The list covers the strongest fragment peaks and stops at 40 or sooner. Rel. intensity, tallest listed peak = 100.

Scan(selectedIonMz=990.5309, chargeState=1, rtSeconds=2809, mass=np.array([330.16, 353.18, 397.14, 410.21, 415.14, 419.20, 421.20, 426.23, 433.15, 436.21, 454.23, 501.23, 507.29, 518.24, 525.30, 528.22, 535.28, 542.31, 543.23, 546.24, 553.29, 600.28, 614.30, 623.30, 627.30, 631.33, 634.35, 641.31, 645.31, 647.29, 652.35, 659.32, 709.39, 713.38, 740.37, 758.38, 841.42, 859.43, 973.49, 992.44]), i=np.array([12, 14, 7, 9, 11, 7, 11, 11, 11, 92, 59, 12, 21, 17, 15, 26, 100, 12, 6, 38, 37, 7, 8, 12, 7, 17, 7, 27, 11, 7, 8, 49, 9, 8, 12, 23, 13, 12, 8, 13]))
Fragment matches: 433.15 b4, 546.24 b5, 659.32 b6, 758.38 b7, 859.43 b8, 415.14 b4-H2O, 528.22 b5-H2O, 641.31 b6-H2O, 740.37 b7-H2O, 841.42 b8-H2O, 518.24 a5, 631.33 a6, 973.49 precursor-NH3, 330.16 int SEL
Shortlist:
- SESELLVTI [0.99]
Modified residues: none; Calculated mass: 989.5281 Da; Explained intensity: 35%; Bonds covered: 5 of 8; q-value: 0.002; Protein match: tRNA (guanine(6)-N(2))-methyltransferase THUMP3 (THUMPD3, Q9BV44); Species: Homo sapiens; Measured neutral mass: 989.524 Da; Order taken from the database: S1-E4

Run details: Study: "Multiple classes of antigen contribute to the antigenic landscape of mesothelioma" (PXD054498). Derived from Homo sapiens. The sample: material: pleural effusion cells; clinical group: epithelioid malignant pleural mesothelioma; extract: HLA class I peptides (W6/32 immunoprecipitation). No protease step here; the peptides were measured undigested. Instrument for these spectra: Bruker Daltonics timsTOF series.